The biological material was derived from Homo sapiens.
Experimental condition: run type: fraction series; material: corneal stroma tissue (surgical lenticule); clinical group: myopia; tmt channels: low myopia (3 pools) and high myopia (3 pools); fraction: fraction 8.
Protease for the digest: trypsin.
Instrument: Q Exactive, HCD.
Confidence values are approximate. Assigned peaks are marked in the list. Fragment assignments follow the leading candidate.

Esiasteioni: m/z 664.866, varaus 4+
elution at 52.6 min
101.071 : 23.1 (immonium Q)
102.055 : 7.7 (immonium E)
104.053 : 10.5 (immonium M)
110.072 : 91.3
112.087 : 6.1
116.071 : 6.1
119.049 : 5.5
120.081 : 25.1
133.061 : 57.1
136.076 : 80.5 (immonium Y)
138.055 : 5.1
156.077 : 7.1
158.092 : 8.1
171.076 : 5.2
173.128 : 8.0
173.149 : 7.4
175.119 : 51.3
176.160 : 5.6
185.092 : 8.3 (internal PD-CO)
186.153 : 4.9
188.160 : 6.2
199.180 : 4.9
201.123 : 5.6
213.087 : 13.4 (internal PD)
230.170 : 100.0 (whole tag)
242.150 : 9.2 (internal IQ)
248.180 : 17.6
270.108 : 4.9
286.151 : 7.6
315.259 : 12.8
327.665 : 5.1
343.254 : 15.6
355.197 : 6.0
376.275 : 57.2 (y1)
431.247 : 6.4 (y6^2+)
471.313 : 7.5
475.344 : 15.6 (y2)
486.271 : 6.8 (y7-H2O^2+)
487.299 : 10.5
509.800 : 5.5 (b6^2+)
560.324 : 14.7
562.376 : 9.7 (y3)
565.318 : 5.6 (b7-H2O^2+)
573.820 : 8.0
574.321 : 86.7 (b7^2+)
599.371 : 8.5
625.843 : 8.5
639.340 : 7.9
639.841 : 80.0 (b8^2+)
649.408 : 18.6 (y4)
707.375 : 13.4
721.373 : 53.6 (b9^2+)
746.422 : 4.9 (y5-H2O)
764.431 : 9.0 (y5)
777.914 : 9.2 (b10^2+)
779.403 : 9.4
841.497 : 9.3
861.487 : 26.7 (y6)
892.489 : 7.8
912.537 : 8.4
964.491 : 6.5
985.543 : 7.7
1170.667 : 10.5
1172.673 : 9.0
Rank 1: (tmt)-K(tmt)GGETSEMYLIQPDSSVK(tmt)
Probability correct: 99%
Modifications: a TMT 6/10/11-plex tag on the N-terminus, a TMT 6/10/11-plex tag on K1 and a TMT 6/10/11-plex tag on K18 | Calculated monoisotopic mass: 2655.4398 Da | Protein match: Fibrinogen beta chain (FGB, P02675) | Position in protein: 247-264